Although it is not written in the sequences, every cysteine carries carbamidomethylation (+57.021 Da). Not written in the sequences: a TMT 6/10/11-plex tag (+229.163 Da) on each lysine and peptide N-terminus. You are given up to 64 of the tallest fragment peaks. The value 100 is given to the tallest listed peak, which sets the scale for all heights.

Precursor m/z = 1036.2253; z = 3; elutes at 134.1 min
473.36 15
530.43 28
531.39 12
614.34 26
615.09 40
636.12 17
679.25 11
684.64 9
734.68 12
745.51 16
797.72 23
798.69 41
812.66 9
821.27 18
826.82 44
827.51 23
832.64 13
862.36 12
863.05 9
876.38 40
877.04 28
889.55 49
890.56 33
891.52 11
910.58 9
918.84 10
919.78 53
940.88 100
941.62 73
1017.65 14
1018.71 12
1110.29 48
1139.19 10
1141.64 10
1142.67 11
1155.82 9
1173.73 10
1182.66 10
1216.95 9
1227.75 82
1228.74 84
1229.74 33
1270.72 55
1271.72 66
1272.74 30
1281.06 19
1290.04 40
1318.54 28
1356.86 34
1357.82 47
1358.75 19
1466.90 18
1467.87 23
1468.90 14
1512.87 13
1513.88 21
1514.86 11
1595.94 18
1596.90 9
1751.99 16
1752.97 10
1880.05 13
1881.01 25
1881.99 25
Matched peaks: 473.36 -> y2 +PK, 530.43 -> y3 +G, 745.51 -> y5 +SQ, 832.64 -> y6 +S, 889.55 -> y7 +G, 1017.65 -> y8 +Q, 1227.75 -> y10 +PL, 614.34 -> y10^2, 1356.86 -> y11 +E, 1512.87 -> y13 +GV, 821.27 -> y14^2 +Q, 1155.82 -> y20^2, 1141.64 -> b8, 1270.72 -> b9 +E, 636.12 -> b9^2, 684.64 -> b10^2 +P, 1466.90 -> b11 +V, 826.82 -> b13^2 +QG, 876.38 -> b14^2 +V, 1880.05 -> b15 +E, 940.88 -> b15^2, 531.39 -> y3 isotope, 890.56 -> y7 isotope
Best candidate: HLLGFSEQEPVQGVEPLQGSSQGPK, 99%
PTMs: only the fixed ones; Precursor mass error: +1.3 ppm; Backbone bonds with an ion: 15 of 24; Source protein: Cyclic AMP-dependent transcription factor ATF-6 beta (ATF6B, Q99941); Protein positions: 438-462; Residues whose order the peaks leave open: H1-F5, S6-Q8, P16-L17, S21-Q22, P24-K25

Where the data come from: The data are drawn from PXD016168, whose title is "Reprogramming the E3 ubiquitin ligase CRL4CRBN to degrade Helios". Organism(s): Homo sapiens. Sample details: run type: fraction series; strain: Jurkat; material: cells; health: T-cell acute lymphoblastic leukemia cell line; time: 4 hours; tmt channels: vehicle (DMSO) x3, ALV1 1 µM, ALV2 1 µM; fraction: 24. The protein sample was treated with trypsin for digestion. Recorded with CID fragmentation (instrument: Orbitrap Fusion Lumos). Fragment tolerance: 0.5 m/z.